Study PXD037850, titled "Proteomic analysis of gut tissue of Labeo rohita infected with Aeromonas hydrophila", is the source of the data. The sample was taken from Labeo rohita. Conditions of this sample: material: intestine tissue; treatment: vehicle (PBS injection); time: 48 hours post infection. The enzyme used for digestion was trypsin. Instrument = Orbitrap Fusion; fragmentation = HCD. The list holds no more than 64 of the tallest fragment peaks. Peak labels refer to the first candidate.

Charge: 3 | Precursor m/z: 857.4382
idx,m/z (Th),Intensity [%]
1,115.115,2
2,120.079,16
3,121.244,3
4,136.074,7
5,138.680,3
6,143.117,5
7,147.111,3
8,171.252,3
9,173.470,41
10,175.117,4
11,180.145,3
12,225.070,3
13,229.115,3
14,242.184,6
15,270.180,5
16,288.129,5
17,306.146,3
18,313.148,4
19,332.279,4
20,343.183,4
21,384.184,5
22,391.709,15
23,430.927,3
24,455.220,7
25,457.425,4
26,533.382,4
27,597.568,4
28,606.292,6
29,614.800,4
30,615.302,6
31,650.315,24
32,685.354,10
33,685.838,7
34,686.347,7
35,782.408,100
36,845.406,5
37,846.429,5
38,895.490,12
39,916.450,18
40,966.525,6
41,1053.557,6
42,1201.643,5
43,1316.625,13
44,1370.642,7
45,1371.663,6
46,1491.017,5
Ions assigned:
mz,ion
175.117,y1
685.354,y6
343.183,y6^2+
782.408,y7
391.709,y7^2+
895.490,y8
966.525,y9
1053.557,y10
845.406,b7
916.450,b8
614.800,b11^2+
650.315,b12^2+
1370.642,b13
685.838,b13^2+
606.292,b11-NH3^2+
229.115,int. DL
313.148,int. PTN
384.184,int. APTN
455.220,int. PTNAA
120.079,immonium F
136.074,immonium Y
615.302,b11^2+ isotope
Possible peptides:
- KGTYTFFAPTNAAFSAIPPADLNR - strong, 90%
PTMs: none
Precursor error: -1.5 ppm
Bonds covered: 11 of 23
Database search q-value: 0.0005
Measured neutral mass: 2569.293 Da